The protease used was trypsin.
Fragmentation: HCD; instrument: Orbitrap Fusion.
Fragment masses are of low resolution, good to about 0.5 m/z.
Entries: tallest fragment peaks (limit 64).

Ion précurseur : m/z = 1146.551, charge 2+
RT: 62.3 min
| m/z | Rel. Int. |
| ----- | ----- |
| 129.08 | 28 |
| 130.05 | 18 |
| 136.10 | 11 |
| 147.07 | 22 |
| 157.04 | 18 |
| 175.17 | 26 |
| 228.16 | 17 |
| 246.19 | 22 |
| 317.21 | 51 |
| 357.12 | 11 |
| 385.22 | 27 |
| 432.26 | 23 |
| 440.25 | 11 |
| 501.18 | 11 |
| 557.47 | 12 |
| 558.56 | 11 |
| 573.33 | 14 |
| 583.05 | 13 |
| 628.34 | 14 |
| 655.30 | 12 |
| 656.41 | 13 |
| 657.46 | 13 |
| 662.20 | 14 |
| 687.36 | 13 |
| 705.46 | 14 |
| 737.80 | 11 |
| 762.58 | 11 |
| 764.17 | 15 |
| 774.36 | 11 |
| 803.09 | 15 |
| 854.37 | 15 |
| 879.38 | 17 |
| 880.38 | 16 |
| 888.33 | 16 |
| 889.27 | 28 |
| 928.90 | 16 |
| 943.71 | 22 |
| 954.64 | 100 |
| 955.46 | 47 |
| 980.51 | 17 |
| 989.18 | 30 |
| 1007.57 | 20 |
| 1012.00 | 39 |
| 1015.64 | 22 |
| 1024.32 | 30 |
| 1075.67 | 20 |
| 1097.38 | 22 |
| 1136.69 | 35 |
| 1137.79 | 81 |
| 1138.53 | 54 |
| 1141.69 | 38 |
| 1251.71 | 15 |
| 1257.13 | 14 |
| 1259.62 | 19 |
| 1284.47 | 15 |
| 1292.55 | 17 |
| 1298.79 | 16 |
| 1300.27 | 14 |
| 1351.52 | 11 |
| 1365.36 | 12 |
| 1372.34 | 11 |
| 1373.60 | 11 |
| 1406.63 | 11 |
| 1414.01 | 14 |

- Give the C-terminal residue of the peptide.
  Lysine, i.e. K.

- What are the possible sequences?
  - GVIDMGNSLIERGACAGSEDAVK (confidence 99%)

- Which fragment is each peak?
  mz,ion
129.08,a2 or y1-H2O
147.07,y1
157.04,b2
228.16,y2-H2O
246.19,y2
317.21,y3
385.22,b4
432.26,y4
573.33,b6
687.36,b7
705.46,y7
774.36,b8
879.38,y9
954.64,y19²⁺
1007.57,y11
1012.00,y20²⁺
1137.79,parent-H2O²⁺
1138.53,parent-NH3²⁺
1292.55,y13

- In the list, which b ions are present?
  b2, b4, b6, b7 and b8.

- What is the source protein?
  Spectrin alpha chain, non-erythrocytic 1 (Sptan1, P16546), residues 1608 to 1630.

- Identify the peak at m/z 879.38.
  Peak at m/z 879.38, assigned y9: the last 9 residues (CAGSEDAVK), charge 1+.

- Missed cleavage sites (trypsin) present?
  1, on the C-terminal side of R12.